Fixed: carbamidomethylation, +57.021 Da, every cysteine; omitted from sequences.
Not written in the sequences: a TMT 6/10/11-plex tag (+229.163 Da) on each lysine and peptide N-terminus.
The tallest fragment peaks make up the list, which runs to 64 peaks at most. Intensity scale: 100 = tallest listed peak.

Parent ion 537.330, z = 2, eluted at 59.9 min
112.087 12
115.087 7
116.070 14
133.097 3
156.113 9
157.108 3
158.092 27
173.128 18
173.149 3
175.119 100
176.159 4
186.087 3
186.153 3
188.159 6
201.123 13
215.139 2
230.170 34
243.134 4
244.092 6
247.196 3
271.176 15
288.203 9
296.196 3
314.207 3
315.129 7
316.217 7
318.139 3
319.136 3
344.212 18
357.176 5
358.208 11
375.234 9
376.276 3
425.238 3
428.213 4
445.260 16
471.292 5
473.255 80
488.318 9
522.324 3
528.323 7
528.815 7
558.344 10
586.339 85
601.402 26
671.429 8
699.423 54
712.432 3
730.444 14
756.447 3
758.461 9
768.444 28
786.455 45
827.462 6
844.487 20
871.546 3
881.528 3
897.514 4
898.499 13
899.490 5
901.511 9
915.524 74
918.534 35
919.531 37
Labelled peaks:
m/z 175.119: y1+
m/z 586.339: b3+
m/z 473.255: b2+
m/z 699.423: b4+
m/z 786.455: b5+
m/z 230.170: cleaved tag
m/z 768.444: b5-H2O+
m/z 158.092: y1-NH3+
m/z 601.402: y5+
m/z 173.128: int(LS-CO)
m/z 344.212: b1+
m/z 445.260: a2+
m/z 271.176: y2-NH3+
m/z 730.444: y6+
m/z 201.123: int(LS)
m/z 112.087: R-NH3 immonium
m/z 358.208: y3-NH3+
m/z 558.344: a3+
m/z 488.318: y4+
m/z 375.234: y3+
m/z 288.203: y2+
m/z 758.461: a5+
m/z 671.429: a4+
m/z 316.217: a1+
m/z 528.323: precursor-H2O++
m/z 528.815: precursor-NH3++
m/z 471.292: y4-NH3+
m/z 243.134: int(EL)
m/z 712.432: y6-H2O+
m/z 314.207: int(LLS)
m/z 296.196: int(LLS-H2O)
m/z 157.108: y1-H2O+
m/z 881.528: b6-H2O+
m/z 215.139: int(EL-CO)
Leading candidate: NELLSLR
Confidence: 90%
Runners-up: NEIISIR (confidence 5%)
Chemical formula: C44[13C]4H85N12[15N]O14
Calculated monoisotopic mass: 1072.6443 Da
Bonds covered: 6 of 6
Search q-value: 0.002
Observed mass: 1072.645 Da

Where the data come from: The sample material stems from Drosophila melanogaster. Sample conditions: material: embryos; time: 18-24 h after egg laying; extract: anti-HA immunoprecipitation; mixed conditions: BRWD3-HA IP and Oregon-R control IP, 3 replicates each. The sample was digested using trypsin. The measurements used Orbitrap Fusion as the mass spectrometer and HCD for fragmentation.